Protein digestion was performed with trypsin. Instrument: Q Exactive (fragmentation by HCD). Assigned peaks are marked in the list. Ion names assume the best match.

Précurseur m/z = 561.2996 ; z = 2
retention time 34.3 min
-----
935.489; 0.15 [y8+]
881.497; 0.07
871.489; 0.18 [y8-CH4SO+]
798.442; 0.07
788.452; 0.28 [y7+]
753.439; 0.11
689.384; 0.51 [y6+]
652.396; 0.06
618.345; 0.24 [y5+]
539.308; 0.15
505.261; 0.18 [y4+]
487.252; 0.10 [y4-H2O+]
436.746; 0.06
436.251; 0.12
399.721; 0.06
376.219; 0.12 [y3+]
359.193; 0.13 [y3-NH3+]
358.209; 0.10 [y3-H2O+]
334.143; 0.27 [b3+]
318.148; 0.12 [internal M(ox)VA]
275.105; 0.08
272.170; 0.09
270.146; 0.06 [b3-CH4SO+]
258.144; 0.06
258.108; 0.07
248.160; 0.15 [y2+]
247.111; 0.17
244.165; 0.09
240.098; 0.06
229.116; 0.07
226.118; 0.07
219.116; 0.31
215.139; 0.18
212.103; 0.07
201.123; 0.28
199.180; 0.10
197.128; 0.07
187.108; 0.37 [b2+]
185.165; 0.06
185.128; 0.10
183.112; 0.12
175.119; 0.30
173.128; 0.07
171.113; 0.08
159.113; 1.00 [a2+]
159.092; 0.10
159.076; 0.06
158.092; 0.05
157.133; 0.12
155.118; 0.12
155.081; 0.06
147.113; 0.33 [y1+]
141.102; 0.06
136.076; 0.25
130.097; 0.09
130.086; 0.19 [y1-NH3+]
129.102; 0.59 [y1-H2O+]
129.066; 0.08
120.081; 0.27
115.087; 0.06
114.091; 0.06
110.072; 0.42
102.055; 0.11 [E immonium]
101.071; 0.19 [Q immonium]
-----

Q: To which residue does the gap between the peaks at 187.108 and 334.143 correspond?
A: The step is 147.035; methionine (M) with oxidation has residue mass 147.035 and matches it.

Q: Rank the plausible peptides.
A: SVM(ox)VALEQTK
How sure: 0.99

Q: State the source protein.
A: Serine-arginine repetitive matrix 2/3/4, isoform F (Srrm234, A8JNI2), residues 937 to 946.